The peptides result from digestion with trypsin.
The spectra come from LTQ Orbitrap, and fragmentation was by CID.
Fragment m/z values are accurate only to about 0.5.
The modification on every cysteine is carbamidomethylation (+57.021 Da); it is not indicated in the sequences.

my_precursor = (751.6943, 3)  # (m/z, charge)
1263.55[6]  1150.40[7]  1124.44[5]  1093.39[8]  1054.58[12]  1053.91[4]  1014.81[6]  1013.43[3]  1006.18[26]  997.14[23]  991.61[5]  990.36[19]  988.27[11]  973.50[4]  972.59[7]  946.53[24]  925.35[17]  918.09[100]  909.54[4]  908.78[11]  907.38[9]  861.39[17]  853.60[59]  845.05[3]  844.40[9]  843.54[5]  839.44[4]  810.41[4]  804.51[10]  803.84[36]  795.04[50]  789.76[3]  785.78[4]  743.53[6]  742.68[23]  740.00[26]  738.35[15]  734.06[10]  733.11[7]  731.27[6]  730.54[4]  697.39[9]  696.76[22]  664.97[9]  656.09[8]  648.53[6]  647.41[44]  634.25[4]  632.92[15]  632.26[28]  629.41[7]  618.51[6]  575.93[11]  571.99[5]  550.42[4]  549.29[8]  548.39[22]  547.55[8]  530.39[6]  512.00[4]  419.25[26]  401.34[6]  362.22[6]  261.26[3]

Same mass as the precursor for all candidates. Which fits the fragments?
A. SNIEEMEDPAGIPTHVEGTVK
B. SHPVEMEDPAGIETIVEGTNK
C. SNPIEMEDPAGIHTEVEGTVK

The answer is SHPVEMEDPAGIETIVEGTNK, option B.

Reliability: confident
Fragment assignments: y2 (261.26), y3 (362.22), y4-H2O (401.34), y4 (419.25), y5-H2O (530.39), y5 (548.39), y5 M+1 (549.29), b11++ (575.93), y6-H2O (629.41), b12++ (632.26), y6 (647.41), y6 M+1 (648.53), y13++ (664.97), b13++ (696.76), b14-H2O++ (738.35), b15-H2O++ (795.04), b15++ (803.84), b7 (810.41), y8-NH3 or b16-H2O++ (844.40), b16++ (853.60), y8 (861.39), b8-H2O (907.38), b17++ (918.09), b8 (925.35), b18++ (946.53), y9-H2O (972.59), y9 (990.36), b19++ (997.14), y19-H2O++ (1006.18), b20++ (1053.91), b10 (1093.39), b11 (1150.40), b12 (1263.55)